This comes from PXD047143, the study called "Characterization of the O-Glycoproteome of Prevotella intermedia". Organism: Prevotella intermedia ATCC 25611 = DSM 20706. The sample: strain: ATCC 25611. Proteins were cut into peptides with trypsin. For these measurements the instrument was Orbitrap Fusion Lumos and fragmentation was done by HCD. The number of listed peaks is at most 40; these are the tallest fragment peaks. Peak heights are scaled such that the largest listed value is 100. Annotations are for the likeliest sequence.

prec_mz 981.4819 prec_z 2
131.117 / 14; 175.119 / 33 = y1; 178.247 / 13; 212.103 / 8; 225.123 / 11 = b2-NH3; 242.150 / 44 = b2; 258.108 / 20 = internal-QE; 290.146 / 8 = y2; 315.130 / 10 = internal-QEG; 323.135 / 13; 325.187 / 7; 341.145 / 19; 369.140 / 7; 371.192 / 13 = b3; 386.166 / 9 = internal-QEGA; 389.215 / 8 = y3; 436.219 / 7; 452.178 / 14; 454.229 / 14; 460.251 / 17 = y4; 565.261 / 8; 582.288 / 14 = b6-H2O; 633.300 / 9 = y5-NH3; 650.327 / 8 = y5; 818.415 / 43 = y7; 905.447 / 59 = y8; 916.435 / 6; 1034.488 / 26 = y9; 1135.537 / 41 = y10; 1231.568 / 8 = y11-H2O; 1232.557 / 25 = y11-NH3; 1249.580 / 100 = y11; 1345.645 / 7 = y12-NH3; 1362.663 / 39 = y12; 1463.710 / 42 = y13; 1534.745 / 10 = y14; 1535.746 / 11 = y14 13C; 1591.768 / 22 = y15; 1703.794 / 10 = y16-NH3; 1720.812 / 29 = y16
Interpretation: IQEGATINTESPAW[Trp->Kynurenin]AVDR
Confidence: high
Formula: C83H132N24O31
Calculated mass: 1960.9490 Da
Mass error: +0.1 ppm
Intensity explained: 84%
Cleavages seen: 15 of 17
Residues whose order the peaks leave open: I1-Q2, P12-A13